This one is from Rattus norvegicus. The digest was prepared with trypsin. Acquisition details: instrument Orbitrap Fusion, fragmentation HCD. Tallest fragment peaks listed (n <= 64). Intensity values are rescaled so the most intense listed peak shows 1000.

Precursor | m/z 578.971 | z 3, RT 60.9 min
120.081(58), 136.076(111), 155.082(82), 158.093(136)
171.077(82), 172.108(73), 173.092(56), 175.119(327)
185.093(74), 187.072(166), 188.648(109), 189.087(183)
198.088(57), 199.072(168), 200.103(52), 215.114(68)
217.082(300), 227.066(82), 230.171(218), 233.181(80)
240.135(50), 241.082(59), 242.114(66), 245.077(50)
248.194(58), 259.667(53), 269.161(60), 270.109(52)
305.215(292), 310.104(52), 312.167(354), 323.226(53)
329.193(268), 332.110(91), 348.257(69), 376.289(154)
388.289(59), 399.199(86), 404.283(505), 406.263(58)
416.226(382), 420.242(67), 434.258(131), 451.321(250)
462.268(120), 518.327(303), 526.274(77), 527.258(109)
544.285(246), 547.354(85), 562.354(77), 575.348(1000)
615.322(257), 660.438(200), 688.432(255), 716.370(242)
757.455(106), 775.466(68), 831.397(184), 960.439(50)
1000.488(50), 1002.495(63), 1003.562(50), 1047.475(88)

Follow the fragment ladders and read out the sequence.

A neutral mass of 1733.891 Da follows from the precursor at m/z 578.971 with charge 3+.

y-ion ladder, read starting at the C-terminus, from H2O plus a proton (19.018):
y1 175.119: +156.101 = R
y3 329.193: +154.074 = possibly G + P
y4 416.226: +87.033 = S
y5 544.285: +128.059 = Q
y6 615.322: +71.037 = A
y7 716.370: +101.048 = T
y8 831.397: +115.027 = D
y9 960.439: +129.042 = E
y10 1047.475: +87.036 = S
End of the y ladder to MH+: 687.42 = unidentified residues

Start at 1.007 (a proton) and follow the b series from the N-terminus:
b1 404.283: +403.276 = V with the terminal +304.21
b2 518.327: +114.044 = N
b3 575.348: +57.021 = G
b4 688.432: +113.084 = L/I
b5 775.466: +87.034 = S

Result: [TMTpro]-VNGLSEDTAQS{154.074}R, incomplete where a mass is shown. L is written for L/I.

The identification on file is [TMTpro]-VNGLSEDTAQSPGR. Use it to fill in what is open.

- PG: calculated 154.074, observed 154.074
Its calculated mass is 1733.887 Da, and the precursor gives 1733.891.

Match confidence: 99%
Matched peaks: 155.082 int PG, 158.093 y1-NH3, 173.092 int TA, 175.119 y1, 185.093 int SP, 189.087 int SE-CO, 199.072 int SE-H2O, 200.103 y4-NH3 2+, 215.114 y2-NH3, 217.082 int SE, 227.066 int ED-H2O, 242.114 int SPG, 245.077 int ED, 305.215 cleaved tag, 312.167 y3-NH3, 329.193 y3, 332.110 int SED, 376.289 a1, 399.199 y4-NH3, 404.283 b1, 416.226 y4, 518.327 b2, 526.274 y5-H2O, 527.258 y5-NH3, 544.285 y5, 547.354 a3, 575.348 b3, 615.322 y6, 660.438 a4, 688.432 b4, 716.370 y7, 757.455 b5-H2O, 775.466 b5, 831.397 y8, 960.439 y9, 1047.475 y10